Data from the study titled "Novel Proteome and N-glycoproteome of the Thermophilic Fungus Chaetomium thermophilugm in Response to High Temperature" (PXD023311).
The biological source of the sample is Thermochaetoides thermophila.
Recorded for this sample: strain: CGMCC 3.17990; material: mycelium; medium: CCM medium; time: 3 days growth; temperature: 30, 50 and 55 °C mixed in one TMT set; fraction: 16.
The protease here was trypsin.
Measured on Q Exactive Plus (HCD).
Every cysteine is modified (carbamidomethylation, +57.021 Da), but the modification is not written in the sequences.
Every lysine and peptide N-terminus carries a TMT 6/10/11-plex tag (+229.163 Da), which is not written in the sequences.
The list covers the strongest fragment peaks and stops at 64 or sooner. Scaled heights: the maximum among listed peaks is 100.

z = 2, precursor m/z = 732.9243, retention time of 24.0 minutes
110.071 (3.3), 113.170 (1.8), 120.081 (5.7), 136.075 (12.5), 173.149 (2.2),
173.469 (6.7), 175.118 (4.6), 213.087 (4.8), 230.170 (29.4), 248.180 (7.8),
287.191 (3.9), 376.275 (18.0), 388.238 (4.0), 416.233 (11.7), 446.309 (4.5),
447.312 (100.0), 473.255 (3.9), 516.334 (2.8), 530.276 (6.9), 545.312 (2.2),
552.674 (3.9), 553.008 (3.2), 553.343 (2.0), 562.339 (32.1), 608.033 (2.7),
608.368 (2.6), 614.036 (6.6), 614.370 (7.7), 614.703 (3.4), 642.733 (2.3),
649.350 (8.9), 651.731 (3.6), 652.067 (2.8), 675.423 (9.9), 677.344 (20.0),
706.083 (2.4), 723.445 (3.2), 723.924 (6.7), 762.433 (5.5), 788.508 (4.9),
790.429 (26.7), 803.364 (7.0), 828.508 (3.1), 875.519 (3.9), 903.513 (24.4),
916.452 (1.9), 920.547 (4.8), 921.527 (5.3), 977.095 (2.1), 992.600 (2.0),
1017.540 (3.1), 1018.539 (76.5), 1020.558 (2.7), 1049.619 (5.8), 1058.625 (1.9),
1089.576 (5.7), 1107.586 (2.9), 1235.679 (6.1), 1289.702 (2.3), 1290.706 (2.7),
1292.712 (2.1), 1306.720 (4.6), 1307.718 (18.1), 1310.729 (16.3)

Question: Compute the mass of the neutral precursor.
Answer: The m/z less the proton mass (1.00728), all multiplied by 2, is 1463.834 Da.

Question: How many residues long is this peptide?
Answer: The peptide is 10 residues long.

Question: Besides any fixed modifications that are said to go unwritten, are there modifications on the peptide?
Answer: Yes - deamidation on N8.

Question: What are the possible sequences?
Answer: GEGGFLLN[+0.9840]AK
Certainty: 99%

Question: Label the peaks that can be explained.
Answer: 447.312 = y2, 1018.539 = b8, 562.339 = y3, 230.170 = intact tag, 790.429 = b6, 903.513 = b7, 677.344 = b5, 376.275 = y1, 416.233 = b2, 675.423 = y4, 649.350 = a5, 530.276 = b4, 723.924 = p-H2O^2, 1049.619 = y8, 1089.576 = b9, 120.081 = imm. F, 762.433 = a6, 788.508 = y5, 388.238 = a2, 287.191 = b1, 875.519 = a7, 473.255 = b3, 545.312 = y3-NH3, 992.600 = y7

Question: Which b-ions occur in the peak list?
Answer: b1, b2, b3, b4, b5, b6, b7, b8 and b9.